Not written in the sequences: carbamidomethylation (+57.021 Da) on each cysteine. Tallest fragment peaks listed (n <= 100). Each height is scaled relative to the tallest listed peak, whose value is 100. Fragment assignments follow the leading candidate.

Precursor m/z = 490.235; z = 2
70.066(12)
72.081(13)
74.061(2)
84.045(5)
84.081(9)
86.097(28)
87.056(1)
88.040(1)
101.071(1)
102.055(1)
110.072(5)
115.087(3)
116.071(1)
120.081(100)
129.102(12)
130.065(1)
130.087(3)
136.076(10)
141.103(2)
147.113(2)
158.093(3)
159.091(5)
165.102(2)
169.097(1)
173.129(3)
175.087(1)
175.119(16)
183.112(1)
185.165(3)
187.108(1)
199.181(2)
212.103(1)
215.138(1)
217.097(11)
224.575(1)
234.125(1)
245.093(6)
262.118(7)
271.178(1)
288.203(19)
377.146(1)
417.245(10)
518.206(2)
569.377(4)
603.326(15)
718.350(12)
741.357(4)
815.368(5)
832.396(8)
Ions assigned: y1 +R at 175.119, y2 +L at 288.203, y3 +E at 417.245, y4 +W at 603.326, y5 +D at 718.350, y6 +N at 832.396, b2 +FN at 262.118, b3 +D at 377.146, y1-NH3 at 158.093, y2-NH3 at 271.178, y6-NH3 at 815.368, b2-NH3 at 245.093, a2 at 234.125, E-H2O immonium at 84.045, L/I immonium at 86.097, N immonium at 87.056, D immonium at 88.040, E immonium at 102.055, F immonium at 120.081, W immonium at 159.091
Candidate sequences:
1. FNDWELR - 99%
PTMs: none
Formula: C45H62N12O13
Monoisotopic mass: 978.4559 Da
Backbone bonds with an ion: 6 of 6
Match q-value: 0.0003
Organism: Verticillium dahliae

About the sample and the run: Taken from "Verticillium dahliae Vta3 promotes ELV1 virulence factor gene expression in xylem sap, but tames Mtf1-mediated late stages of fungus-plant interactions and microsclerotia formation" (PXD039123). The sample originates from Verticillium dahliae JR2. Conditions of this sample: strain: JR2; material: mycelium; medium: potato dextrose medium; time: 5 days growth; extract: GFP-Trap pull-down eluate. Proteins were cut into peptides with trypsin. Run on Q Exactive HF. These are deconvoluted peaks, so an ion of higher charge, the precursor included, can appear at its 1+ m/z.